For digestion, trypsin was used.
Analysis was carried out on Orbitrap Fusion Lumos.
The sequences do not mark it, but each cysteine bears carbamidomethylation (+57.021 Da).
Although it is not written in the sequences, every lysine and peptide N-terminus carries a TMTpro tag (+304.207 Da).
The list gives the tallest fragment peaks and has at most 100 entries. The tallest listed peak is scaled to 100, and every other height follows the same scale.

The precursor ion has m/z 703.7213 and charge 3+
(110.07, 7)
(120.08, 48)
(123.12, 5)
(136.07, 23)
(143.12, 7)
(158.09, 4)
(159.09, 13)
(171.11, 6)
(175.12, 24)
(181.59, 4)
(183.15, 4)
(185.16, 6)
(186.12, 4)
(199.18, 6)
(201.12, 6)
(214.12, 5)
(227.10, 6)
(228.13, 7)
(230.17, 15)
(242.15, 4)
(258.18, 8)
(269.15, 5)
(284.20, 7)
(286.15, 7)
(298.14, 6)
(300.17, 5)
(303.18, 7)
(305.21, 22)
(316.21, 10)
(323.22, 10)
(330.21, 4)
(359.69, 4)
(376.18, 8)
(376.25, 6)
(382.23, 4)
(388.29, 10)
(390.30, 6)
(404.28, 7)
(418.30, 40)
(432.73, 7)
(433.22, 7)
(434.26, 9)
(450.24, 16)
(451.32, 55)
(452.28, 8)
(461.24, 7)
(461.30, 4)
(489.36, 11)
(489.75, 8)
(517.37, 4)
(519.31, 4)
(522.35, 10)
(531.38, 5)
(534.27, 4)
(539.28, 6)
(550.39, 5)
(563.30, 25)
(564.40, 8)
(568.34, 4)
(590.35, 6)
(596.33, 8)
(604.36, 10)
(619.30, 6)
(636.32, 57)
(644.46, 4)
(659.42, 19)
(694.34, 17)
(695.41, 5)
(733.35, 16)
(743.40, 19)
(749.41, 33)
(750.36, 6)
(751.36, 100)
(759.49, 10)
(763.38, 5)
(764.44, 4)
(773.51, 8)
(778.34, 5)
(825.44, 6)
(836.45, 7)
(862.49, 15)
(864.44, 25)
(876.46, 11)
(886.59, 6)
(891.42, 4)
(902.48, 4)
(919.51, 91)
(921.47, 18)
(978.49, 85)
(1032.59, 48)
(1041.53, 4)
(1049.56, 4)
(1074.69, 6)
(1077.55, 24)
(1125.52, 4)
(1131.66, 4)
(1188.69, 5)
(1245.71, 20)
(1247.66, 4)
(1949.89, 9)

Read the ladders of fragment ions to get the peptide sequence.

The precursor, m/z 703.7213 with charge state 3+, has neutral mass 2108.142 Da.

The y series is read from the C-terminus and starts from water plus a proton (19.018):
y1 175.12: +156.10 = R
y2 303.18: +128.06 = Q
y3 450.24: +147.06 = F
y4 636.32: +186.08 = W
y5 749.41: +113.09 = L/I
y6 862.49: +113.08 = L/I
y7 919.51: +57.02 = G
y8 1032.59: +113.08 = L/I
y9 1131.66: +99.07 = V
y10 1188.69: +57.03 = G
y11 1245.71: +57.02 = G
The last y ion falls 863.44 short of MH+, which corresponds to a gap, left open

b series, reading in from the N-terminus, initial value a proton (1.007):
b1 434.26: +433.25 = E with the terminal +304.21
b2 563.30: +129.04 = E
b3 694.34: +131.04 = M
b4 751.36: +57.02 = G
b5 864.44: +113.08 = L/I
b6 921.47: +57.03 = G
b7 978.49: +57.02 = G
b8 1077.55: +99.06 = V
b10 1247.66: +170.11 = possibly A + V, or G + L/I (order not shown)

Peptide matched to the spectrum: EEMGIGGVLGLLWFQR, computed mass 2108.141 Da. The steps do not tell L from I, so the letters chosen there are not shown by the ladders.

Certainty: 0.99
Peak labels:
- b4, 751.36
- y7, 919.51
- b7, 978.49
- y4, 636.32
- y8, 1032.59
- imm(F), 120.08
- y5, 749.41
- b5, 864.44
- b2, 563.30
- b8, 1077.55
- y1, 175.12
- cleaved tag, 305.21
- y11, 1245.71
- b6, 921.47
- b3, 694.34
- b4-H2O, 733.35
- y3, 450.24
- y6, 862.49
- imm(W), 159.09
- b1, 434.26
- int(GI-CO), 143.12
- a5, 836.45
- int(GIG), 228.13
- y3-NH3, 433.22
- y2-NH3, 286.15
- int(LGL), 284.20
- y2, 303.18
- int(GI), 171.11
- y4-NH3, 619.30
- y10, 1188.69
- int(GGV), 214.12
- int(LW), 300.17
- b10, 1247.66
- y1-NH3, 158.09
- a8, 1049.56
- y7-NH3, 902.48
- y9, 1131.66